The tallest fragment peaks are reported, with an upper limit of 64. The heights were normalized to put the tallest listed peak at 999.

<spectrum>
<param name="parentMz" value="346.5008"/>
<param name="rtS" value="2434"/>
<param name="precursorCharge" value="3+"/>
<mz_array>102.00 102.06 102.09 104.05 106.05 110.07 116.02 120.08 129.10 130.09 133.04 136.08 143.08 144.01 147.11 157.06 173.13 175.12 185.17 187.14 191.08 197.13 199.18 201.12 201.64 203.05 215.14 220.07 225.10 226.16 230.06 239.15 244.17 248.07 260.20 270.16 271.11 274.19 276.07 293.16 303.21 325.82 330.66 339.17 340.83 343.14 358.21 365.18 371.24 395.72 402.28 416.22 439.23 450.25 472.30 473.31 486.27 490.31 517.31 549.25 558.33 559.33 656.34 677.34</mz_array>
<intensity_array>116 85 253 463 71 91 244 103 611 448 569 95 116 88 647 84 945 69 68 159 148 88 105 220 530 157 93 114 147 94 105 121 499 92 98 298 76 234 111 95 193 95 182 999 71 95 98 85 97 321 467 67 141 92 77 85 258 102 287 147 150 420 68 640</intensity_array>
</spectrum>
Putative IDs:
1. C[Carbamidomethyl]SIC[Carbamidomethyl]DVRK (0.99)
PTMs: carbamidomethylation on C1 and carbamidomethylation on C4
Elemental formula: C40H72N14O14S2
Mass error: +1.1 ppm
Share of listed intensity explained: 56%
Cleavages seen: 7 of 7
Species: Homo sapiens
Stretches of unproven order: none
Ion assignments: 129.10 y1-H2O; 130.09 y1-NH3; 133.04 a1; 147.11 y1; 173.13 int(SI-CO); 201.12 int(SI); 201.64 y3(2+); 220.07 a2; 230.06 b2-H2O; 248.07 b2; 276.07 int(C[Carbamidomethyl]D); 293.16 y7(3+); 303.21 y2; 330.66 y5-NH3(2+); 339.17 y5(2+); 340.83 p-NH3(3+); 343.14 b3-H2O; 395.72 y6(2+); 402.28 y3; 439.23 y7(2+); 517.31 y4; 677.34 y5

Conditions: The analysed material came from Homo sapiens. Conditions of this sample: material: colorectal tissue, microdissected cells (FFPE); clinical group: normal mucosa. Digest: trypsin. Fragmentation used: HCD.